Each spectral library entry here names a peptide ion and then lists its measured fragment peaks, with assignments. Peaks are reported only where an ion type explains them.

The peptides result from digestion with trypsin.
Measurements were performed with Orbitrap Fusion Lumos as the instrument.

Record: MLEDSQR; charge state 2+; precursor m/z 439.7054
101.0706	1	Imm-Q
102.0548	2	Imm-E
104.0527	29	Imm-M
158.0925	2	y1-NH3
175.1187	15	y1
198.0871	2	SQ-H2O internal
215.1384	4	LE-CO internal
216.0975	3	SQ internal
217.1365	86	a2
243.1322	3	LE internal
245.0761	1	ED internal
245.1312	10	b2
286.1511	4	y2-NH3
303.1767	2	y2
313.1120	2	DSQ-H2O internal
331.1245	1	DSQ internal
373.1801	5	y3-NH3
390.2087	40	y3
488.2085	2	y4-NH3
505.2357	33	y4
616.2673	11	y5-H2O
634.2773	100	y5
747.3613	50	y6
Certainty: confident

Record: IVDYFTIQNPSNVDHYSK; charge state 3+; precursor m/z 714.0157
101.0709	4	Imm-Q
120.0807	11	Imm-F
136.0756	14	Imm-Y
147.1127	4	y1
185.1646	72	a2
187.1439	11	TI-CO internal
213.1595	23	b2
215.1381	6	TI internal
221.1277	3	FT-CO internal
231.1126	5	FT-H2O internal
234.1446	7	y2
242.1498	6	IQ internal
243.1086	7	QN internal
249.1236	7	FT internal
251.1025	21	YS internal
279.0974	22	DY internal
283.1432	7	YF-CO internal
301.1271	4	HY internal
311.1377	4	YF internal
328.1858	24	b3
343.1961	4	TIQ internal
378.1665	5	VDY internal
394.1754	8	YFT-H2O internal
397.2054	10	y3
412.1832	7	YFT internal
416.1567	3	DHY internal
426.1663	15	DYF internal
513.2293	5	PSNVD internal
527.2133	13	DYFT internal
534.2673	26	y4
631.2828	4	y5-H2O
649.2927	11	y5
650.2897	14	PSNVDH internal
721.3579	6	b6-H2O
748.3594	7	y6
825.3969	3	y14^2+
862.4026	12	y7
949.4374	14	y8
1028.4800	12	y9-H2O
1029.4615	3	y9-NH3
1046.4882	100	y9
1142.5101	11	y10-H2O
1160.5306	37	y10
1270.5891	3	y11-H2O
1271.5668	35	y11-NH3
1288.5927	17	y11
1401.6793	10	y12
1502.7209	6	y13
Certainty: confident

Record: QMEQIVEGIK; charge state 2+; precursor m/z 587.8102
101.0708	18	a1
102.0548	24	Imm-E
104.0527	5	Imm-M
129.1021	20	y1-H2O
130.0861	24	y1-NH3
147.1126	51	y1
229.1179	6	VE internal
232.1110	21	a2
240.0975	21	EQ-H2O internal
242.0955	21	b2-H2O
243.0787	27	b2-NH3
258.1080	24	EQ internal
260.1064	10	b2
260.1959	10	y2
286.1388	16	VEG internal
317.2176	68	y3
353.1809	8	EQI-H2O internal
371.1376	14	b3-H2O
371.1902	5	EQI internal
372.1213	30	b3-NH3
389.1477	24	b3
399.2235	10	IVEG internal
428.2501	20	y4-H2O
446.2598	67	y4
470.2595	4	EQIV internal
499.1952	20	b4-H2O
500.1806	31	b4-NH3
545.3285	100	y5
612.2794	23	b5-H2O
613.2699	18	b5-NH3
658.4116	74	y6
711.3485	27	b6-H2O
768.4607	17	y7-H2O
769.4443	36	y7-NH3
786.4724	42	y7
840.3887	15	b7-H2O
898.4860	6	y8-NH3
915.5135	87	y8
1010.5016	14	b9-H2O
1046.5555	18	y9
Certainty: confident